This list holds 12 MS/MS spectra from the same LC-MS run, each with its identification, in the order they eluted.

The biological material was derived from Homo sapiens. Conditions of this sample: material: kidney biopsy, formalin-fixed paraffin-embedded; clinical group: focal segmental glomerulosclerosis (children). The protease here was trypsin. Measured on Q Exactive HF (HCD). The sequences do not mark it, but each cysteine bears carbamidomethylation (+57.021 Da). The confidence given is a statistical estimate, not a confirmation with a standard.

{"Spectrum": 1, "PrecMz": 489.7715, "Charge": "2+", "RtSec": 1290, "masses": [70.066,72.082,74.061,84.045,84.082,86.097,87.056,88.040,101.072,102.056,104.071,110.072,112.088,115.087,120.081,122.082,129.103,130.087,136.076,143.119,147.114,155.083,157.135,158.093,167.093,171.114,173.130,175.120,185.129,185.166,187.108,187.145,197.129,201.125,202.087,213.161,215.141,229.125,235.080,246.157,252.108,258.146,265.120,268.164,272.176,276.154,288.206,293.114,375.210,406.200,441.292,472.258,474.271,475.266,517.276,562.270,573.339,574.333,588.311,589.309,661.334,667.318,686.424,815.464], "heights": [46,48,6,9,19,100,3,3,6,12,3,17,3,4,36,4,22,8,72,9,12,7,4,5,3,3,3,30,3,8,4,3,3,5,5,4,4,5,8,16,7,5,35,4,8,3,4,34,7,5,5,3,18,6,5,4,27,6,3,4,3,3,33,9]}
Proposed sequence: YEIVVEAR
Assignment confidence: very strong
Runners-up: none found
Annotation: immonium V at 72.082 | immonium E-H2O at 84.045 | immonium L/I at 86.097 | immonium E at 102.056 | immonium R-NH3 at 112.088 | immonium Y at 136.076 | y1-NH3 at 158.093 | y1 at 175.120 | internal IV-CO at 185.166 | internal IV at 213.161 | y4-NH3²⁺ at 229.125 | y2 at 246.157 | a2 at 265.120 | b2 at 293.114 | b3 at 406.200 | y4 at 474.271 | y5 at 573.339 | y6 at 686.424 | y7 at 815.464

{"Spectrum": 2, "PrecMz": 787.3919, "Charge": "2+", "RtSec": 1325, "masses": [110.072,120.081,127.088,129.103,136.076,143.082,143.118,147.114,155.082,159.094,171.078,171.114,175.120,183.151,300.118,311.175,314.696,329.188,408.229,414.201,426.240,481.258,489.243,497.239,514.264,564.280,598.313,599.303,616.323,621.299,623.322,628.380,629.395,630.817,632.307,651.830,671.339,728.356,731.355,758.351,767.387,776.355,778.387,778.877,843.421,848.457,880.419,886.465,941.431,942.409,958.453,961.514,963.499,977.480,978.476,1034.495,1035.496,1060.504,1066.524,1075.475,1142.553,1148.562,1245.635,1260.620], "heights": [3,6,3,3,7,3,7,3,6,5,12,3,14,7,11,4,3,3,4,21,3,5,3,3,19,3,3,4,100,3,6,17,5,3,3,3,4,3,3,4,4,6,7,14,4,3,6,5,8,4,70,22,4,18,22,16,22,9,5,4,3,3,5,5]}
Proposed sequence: RLEDISEDPSWAR
Assignment confidence: strong
Runners-up: none found
Annotation: immonium W at 159.094 | y1 at 175.120 | internal DPS at 300.118 | b4-NH3 at 497.239 | b4 at 514.264 | y5-H2O at 598.313 | y5-NH3 at 599.303 | y5 at 616.323 | y6 at 731.355 | precursor-H2O²⁺ at 778.387 | precursor-NH3²⁺ at 778.877 | b7 at 843.421 | b8-NH3 at 941.431 | b8 at 958.453 | y9 at 1060.504 | b10 at 1142.553

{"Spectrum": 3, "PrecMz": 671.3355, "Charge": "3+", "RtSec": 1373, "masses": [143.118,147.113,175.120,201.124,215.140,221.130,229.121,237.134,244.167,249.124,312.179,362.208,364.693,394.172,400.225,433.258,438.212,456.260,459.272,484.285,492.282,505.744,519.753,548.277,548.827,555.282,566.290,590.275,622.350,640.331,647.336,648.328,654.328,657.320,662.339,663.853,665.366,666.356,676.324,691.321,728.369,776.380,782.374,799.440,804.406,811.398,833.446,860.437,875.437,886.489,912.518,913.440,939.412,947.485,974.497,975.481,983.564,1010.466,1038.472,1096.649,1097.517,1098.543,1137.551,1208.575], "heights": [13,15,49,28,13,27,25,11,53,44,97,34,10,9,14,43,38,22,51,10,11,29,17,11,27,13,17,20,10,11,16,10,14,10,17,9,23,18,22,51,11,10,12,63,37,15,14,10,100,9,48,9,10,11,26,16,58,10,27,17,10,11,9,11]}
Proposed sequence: VEVRPM(ox)M(ox)YVALTYDHR
Assignment confidence: very strong
Runners-up: none found
Annotation: y1 at 175.120 | a2 at 201.124 | b2 at 229.121 | y2 at 312.179 | b6²⁺ at 364.693 | b7²⁺ at 438.212 | b4 at 484.285 | y4 at 590.275 | y5 at 691.321 | b6 at 728.369 | y6 at 804.406 | y7 at 875.437 | y8 at 974.497 | b8 at 1038.472 | b9 at 1137.551 | b10 at 1208.575

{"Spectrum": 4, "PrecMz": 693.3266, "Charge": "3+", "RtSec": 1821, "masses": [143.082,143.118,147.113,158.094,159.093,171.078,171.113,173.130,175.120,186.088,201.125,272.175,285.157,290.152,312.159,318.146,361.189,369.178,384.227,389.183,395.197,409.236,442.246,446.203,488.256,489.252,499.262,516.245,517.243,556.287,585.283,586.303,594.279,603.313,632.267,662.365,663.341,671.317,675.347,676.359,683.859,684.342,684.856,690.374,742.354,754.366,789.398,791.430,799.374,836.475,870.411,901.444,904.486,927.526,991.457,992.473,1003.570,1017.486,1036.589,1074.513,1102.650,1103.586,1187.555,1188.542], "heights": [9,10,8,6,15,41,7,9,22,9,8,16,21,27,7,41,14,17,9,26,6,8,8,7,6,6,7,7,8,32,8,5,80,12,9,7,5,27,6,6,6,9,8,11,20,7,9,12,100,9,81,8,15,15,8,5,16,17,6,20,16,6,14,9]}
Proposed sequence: M(ox)NEHLLFWSDWGHHPR
Assignment confidence: strong
Runners-up: none found
Annotation: y1-NH3 at 158.094 | immonium W at 159.093 | y1 at 175.120 | y2 at 272.175 | b6-NH3²⁺ at 369.178 | y6²⁺ at 395.197 | y3 at 409.236 | y5 at 603.313 | b6 at 754.366 | y6 at 789.398 | b7 at 901.444 | y8 at 991.457

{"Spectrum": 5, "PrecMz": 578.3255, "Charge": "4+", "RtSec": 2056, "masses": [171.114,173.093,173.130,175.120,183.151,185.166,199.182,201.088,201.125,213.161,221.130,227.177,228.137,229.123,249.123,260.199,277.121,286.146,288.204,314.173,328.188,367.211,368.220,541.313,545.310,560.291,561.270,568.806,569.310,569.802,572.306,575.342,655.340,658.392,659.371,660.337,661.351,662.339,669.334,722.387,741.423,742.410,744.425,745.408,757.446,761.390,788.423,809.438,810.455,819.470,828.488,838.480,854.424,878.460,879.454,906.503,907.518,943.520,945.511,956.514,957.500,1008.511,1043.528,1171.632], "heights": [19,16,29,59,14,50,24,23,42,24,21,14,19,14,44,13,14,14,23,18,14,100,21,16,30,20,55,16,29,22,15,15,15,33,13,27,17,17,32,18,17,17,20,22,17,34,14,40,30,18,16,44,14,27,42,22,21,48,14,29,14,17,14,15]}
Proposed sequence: AELLVTEAPSKPITVTVEEQR
Assignment confidence: strong
Runners-up: none found
Annotation: a2 at 173.093 | y1 at 175.120 | b2 at 201.088 | y2-NH3 at 286.146 | b3 at 314.173 | y4 at 561.270 | y5 at 660.337 | y13²⁺ at 742.410 | y6 at 761.390 | b8-H2O at 809.438 | b9-H2O at 906.503 | y10 at 1171.632

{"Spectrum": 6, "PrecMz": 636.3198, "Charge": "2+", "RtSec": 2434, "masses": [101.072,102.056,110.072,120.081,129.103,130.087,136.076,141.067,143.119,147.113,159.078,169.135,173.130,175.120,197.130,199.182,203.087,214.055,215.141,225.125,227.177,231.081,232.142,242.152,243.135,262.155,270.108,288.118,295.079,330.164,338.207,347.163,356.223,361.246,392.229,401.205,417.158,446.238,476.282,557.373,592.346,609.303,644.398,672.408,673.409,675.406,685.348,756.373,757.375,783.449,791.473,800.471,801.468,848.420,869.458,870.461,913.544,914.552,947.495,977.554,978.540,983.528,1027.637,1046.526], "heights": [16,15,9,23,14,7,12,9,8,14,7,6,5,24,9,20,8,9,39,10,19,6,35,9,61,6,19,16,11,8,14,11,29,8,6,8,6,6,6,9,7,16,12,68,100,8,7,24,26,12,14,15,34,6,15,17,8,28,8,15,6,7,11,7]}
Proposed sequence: M(ox)M(ox)WFSPVTLK
Assignment confidence: strong
Runners-up: none found
Annotation: immonium F at 120.081 | y1-H2O at 129.103 | y1-NH3 at 130.087 | y1 at 147.113 | b2-CH4SO at 231.081 | b2 at 295.079 | y3 at 361.246 | b3-CH4SO at 417.158 | y5 at 557.373 | y6 at 644.398 | y7 at 791.473 | y8 at 977.554

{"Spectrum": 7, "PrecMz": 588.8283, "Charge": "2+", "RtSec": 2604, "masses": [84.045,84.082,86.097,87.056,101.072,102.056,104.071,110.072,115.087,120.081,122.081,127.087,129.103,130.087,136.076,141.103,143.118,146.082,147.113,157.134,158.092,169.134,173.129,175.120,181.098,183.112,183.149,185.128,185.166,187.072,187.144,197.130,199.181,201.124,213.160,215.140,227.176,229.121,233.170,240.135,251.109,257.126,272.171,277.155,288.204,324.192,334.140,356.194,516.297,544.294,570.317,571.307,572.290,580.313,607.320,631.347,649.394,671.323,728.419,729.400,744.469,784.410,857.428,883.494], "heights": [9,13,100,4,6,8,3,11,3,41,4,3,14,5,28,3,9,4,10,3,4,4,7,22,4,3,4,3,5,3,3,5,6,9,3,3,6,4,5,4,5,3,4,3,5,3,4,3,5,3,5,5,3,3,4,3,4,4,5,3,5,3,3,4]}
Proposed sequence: SIFTPTNQIR
Assignment confidence: strong
Runners-up: none found
Annotation: immonium Q-NH3 at 84.045 | immonium L/I at 86.097 | immonium N at 87.056 | immonium Q at 101.072 | immonium F at 120.081 | y1-NH3 at 158.092 | a2 at 173.129 | y1 at 175.120 | b2-H2O at 183.112 | b2 at 201.124 | y2 at 288.204 | y6-NH3²⁺ at 356.194 | precursor-NH3²⁺ at 580.313 | y5 at 631.347

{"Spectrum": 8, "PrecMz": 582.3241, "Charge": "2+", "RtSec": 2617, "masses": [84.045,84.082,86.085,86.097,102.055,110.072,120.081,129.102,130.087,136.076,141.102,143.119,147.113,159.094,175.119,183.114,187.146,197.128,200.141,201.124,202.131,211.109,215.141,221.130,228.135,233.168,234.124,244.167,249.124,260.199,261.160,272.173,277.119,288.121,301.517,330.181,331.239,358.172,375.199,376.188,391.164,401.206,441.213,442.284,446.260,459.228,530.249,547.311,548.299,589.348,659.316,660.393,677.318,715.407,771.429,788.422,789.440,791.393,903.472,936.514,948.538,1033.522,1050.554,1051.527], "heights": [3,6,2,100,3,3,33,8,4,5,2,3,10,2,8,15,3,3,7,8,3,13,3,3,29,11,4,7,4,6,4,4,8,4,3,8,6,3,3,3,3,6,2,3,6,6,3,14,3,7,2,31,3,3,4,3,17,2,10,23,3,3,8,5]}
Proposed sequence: LNFELTDALK
Assignment confidence: very strong
Runners-up: none found
Annotation: immonium E-H2O at 84.045 | immonium K-NH3 at 84.082 | immonium L/I at 86.097 | immonium E at 102.055 | immonium F at 120.081 | y1-H2O at 129.102 | y1-NH3 at 130.087 | y1 at 147.113 | internal LT-CO at 187.146 | internal LT-H2O at 197.128 | a2 at 200.141 | b2-NH3 at 211.109 | internal LT at 215.141 | b2 at 228.135 | internal FE-CO at 249.124 | y2 at 260.199 | internal FE at 277.119 | internal TDA at 288.121 | y3 at 331.239 | b3-NH3 at 358.172 | b3 at 375.199 | internal NFE at 391.164 | internal LTDA at 401.206 | y4 at 446.260 | y5 at 547.311 | y6 at 660.393 | y7-H2O at 771.429 | y7 at 789.440 | y8 at 936.514 | y9-NH3 at 1033.522 | y9 at 1050.554

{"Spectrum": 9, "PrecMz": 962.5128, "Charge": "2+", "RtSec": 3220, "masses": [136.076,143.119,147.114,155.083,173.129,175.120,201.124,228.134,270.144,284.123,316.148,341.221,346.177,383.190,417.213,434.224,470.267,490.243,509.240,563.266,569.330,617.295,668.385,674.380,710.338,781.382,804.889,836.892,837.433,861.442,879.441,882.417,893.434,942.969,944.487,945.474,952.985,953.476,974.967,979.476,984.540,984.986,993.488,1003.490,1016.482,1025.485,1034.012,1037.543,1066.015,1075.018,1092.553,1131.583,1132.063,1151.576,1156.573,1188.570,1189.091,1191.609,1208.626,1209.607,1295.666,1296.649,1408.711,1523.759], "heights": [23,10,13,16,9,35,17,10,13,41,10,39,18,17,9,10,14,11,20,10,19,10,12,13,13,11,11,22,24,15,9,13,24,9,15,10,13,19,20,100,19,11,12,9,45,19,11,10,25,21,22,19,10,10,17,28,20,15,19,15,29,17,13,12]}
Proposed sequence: VTSLDLSGNSLYSGLLER
Assignment confidence: strong
Runners-up: none found
Annotation: immonium Y at 136.076 | a2 at 173.129 | y1 at 175.120 | b2 at 201.124 | b3-H2O at 270.144 | internal SLD at 316.148 | y5-H2O at 569.330 | y6 at 674.380 | y7 at 837.433 | y9 at 1037.543 | y11-NH3 at 1191.609 | y11 at 1208.626 | y12 at 1295.666 | y14 at 1523.759

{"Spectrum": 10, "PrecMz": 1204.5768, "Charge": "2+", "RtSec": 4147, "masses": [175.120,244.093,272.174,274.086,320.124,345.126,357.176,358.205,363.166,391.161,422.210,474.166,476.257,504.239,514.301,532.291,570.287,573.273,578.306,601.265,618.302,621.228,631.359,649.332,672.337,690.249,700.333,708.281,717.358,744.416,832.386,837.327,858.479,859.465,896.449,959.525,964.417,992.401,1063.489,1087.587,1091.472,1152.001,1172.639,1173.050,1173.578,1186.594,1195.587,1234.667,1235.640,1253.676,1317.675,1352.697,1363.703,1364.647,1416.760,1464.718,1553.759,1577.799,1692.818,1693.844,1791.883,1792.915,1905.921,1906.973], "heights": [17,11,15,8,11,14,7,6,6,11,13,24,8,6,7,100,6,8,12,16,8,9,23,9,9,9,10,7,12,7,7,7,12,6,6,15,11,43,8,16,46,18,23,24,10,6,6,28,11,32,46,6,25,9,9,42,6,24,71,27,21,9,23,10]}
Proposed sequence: (ac)-ACAEFSFHVPSLEELAGVM(ox)QK
Assignment confidence: strong
Runners-up: none found
Annotation: b2 at 274.086 | b3 at 345.126 | y3 at 422.210 | b4 at 474.166 | y4-NH3 at 504.239 | y5-CH4SO at 514.301 | y5 at 578.306 | b5 at 621.228 | y6 at 649.332 | b6-H2O at 690.249 | b6 at 708.281 | b7-H2O at 837.327 | b8 at 992.401 | b9 at 1091.472 | precursor-H2O²⁺ at 1195.587 | y12-CH4SO at 1253.676 | y12 at 1317.675 | y13 at 1416.760
Likely co-fragmented peptide: FDGALNVDLTEFQTNLVPYPR, charge 2, m/z 1205.12; its peaks: y1 at 175.120 | y2 at 272.174 | b3 at 320.124 | b4 at 391.161 | y4 at 532.291 | y5 at 631.359 | b7 at 717.358 | b8 at 832.386 | y10 at 1234.667 | y11 at 1363.703

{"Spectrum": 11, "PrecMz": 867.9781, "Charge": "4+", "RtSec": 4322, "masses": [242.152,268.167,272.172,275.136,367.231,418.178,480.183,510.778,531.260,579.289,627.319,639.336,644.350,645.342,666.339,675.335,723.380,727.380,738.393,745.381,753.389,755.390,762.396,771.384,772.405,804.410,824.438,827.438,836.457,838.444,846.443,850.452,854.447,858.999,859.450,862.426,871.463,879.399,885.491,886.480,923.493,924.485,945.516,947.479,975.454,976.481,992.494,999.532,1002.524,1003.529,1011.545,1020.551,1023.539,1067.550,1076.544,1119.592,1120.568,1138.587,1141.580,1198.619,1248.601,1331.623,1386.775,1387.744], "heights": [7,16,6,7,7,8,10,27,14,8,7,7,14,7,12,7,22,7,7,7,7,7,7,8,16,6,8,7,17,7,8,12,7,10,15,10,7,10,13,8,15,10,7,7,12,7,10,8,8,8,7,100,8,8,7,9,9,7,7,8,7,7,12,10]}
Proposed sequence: AM(ox)QALLQIQQGLQTLQTEAPGLVPSLGSFGISR
Assignment confidence: strong
Runners-up: none found
Annotation: internal LQ at 242.152 | internal PGL at 268.167 | b4 at 418.178 | y10²⁺ at 510.778 | b5 at 531.260 | b6-NH3 at 627.319 | b6 at 644.350 | y7 at 723.380 | b7-NH3 at 755.390 | b7 at 772.405 | y8 at 836.457 | b8 at 885.491 | y9 at 923.493 | y10-H2O at 1002.524 | y10-NH3 at 1003.529 | y10 at 1020.551 | b11 at 1198.619 | y14 at 1386.775

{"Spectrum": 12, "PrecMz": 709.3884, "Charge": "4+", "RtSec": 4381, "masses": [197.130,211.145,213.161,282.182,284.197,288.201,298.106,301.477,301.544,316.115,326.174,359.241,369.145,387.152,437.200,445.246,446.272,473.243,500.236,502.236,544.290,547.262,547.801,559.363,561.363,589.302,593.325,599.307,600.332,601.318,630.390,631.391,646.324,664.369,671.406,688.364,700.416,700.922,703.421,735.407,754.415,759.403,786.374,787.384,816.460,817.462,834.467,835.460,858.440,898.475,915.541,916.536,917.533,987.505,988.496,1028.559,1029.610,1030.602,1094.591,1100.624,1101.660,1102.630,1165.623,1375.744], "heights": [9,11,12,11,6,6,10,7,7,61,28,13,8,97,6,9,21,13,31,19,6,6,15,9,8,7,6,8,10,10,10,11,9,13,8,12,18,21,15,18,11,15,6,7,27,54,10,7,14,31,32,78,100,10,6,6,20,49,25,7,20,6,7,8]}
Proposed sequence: IVAFADAAVEPIDFPIAPVYAASM(ox)VLK
Assignment confidence: strong
Runners-up: none found
Annotation: b2 at 213.161 | b3 at 284.197 | y10²⁺ at 547.801 | y5 at 593.325 | b6-H2O at 599.307 | y6 at 664.369 | y7-CH4SO at 671.406 | b7 at 688.364 | y7 at 735.407 | b8 at 759.403 | y8-CH4SO at 834.467 | y8 at 898.475 | b10 at 987.505 | y10 at 1094.591 | y11 at 1165.623 | y13 at 1375.744